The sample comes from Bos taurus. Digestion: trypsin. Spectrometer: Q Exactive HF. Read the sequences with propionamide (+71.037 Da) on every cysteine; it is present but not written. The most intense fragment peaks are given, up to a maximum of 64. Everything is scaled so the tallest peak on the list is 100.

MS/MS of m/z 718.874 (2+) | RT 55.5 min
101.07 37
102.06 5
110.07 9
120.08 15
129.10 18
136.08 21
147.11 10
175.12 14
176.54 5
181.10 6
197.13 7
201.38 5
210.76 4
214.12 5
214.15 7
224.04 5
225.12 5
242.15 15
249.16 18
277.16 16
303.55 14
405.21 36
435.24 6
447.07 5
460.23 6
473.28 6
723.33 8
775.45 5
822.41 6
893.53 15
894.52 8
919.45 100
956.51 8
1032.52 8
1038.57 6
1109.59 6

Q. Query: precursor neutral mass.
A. Subtract 1.00728 from the m/z and multiply the result by 2: 1435.733 Da.

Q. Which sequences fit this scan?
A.
1. YLQIPVNCPYR (confidence 99%)

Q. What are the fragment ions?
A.
mz,ion
101.07,imm. Q
136.08,imm. Y
175.12,y1
197.13,int(PV)
214.12,int(VN)
214.15,int(LQ-28)
242.15,int(LQ)
249.16,a2
277.16,b2
405.21,b3
435.24,y3
460.23,y7(2+)
723.33,y5
919.45,y7
1032.52,y8

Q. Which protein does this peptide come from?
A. Catalase (CAT, P00432), residues 370 to 380.

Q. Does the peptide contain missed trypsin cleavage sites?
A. Count: 0.

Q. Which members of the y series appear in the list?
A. y1, y3, y5, y7 and y8.

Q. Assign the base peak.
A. m/z 919.45: y7, the last 7 residues (PVNCPYR), charge 1+.